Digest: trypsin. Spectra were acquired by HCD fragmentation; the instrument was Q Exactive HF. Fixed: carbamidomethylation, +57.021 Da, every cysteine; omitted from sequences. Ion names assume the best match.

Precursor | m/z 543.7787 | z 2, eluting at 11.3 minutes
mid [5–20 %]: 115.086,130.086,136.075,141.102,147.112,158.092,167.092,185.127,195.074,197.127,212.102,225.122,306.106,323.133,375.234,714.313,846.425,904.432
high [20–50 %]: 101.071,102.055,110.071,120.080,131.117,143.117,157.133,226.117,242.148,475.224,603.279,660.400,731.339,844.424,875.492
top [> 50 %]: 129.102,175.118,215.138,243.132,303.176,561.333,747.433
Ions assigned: 175.118: y1 +R; 303.176: y2 +Q; 475.224: y4 +GD; 603.279: y5 +Q; 731.339: y6 +Q; 844.424: y7 +L; 243.132: b2 +LE; 158.092: y1-NH3; 714.313: y6-NH3; 225.122: b2-H2O; 215.138: a2; 242.148: internal LQ; 101.071: imm(Q); 102.055: imm(E)
Candidate sequences: {"LELQQGDQR": 0.99}
Modified residues: none
Calculated mass: 1085.5465 Da
Precursor error: -3.4 ppm
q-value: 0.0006